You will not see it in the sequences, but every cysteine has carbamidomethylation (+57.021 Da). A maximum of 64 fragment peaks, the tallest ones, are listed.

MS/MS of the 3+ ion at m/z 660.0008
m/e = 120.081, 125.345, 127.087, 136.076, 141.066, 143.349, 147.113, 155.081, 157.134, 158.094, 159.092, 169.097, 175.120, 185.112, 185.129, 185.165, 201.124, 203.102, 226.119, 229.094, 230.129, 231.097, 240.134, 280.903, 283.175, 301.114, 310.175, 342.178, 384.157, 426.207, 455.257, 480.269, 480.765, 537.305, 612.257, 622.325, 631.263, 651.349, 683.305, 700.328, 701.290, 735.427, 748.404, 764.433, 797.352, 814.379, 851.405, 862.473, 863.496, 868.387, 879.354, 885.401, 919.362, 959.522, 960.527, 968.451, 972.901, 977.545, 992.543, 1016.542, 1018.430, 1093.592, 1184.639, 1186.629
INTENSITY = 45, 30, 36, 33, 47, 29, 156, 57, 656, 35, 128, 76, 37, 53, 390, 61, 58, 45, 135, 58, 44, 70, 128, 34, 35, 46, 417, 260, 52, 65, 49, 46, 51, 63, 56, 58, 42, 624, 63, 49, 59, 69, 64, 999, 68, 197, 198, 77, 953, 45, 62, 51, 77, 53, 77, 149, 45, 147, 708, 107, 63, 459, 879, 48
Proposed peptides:
  ALADNSGANATEVINNIYK: near certain
Calculated mass: 1976.9803 Da | Share of listed intensity explained: 65% | Source protein: T-complex protein 1 subunit theta (LOC113498305, A0A7E5W0E1) | Residues: 451-469 | Organism: Trichoplusia ni | Order not shown by the fragments: A1-L2, A3-A8, N16-I17
Peak labels:
ion	m/z
imm Y	136.076
y(1)	147.113
a(2)	157.134
b(2)	185.129
TE-CO internal	203.102
NN internal	229.094
TE internal	231.097
ADN internal	301.114
y(2)	310.175
INN internal	342.178
y(4)	537.305
y(5)	651.349
b(8)-NH3	683.305
b(8)	700.328
y(6)	764.433
b(9)-NH3	797.352
b(9)	814.379
y(7)	863.496
b(10)-NH3	868.387
b(10)	885.401
b(11)-H2O	968.451
y(8)	992.543
y(9)	1093.592

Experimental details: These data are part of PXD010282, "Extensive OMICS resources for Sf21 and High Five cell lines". Organisms in this study: Spodoptera frugiperda and Trichoplusia ni. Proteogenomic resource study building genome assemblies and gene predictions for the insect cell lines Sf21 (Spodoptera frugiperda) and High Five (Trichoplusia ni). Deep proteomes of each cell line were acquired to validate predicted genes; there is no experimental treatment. The sample: strain: High Five; material: cells; extract: tryptic peptides, high pH reversed-phase prefractionated; method: MaxQuant Andromeda peak list, HCD FTMS. Digested with trypsin. Fragment m/z values are singly charged equivalents where a charge could be assigned, and as recorded otherwise.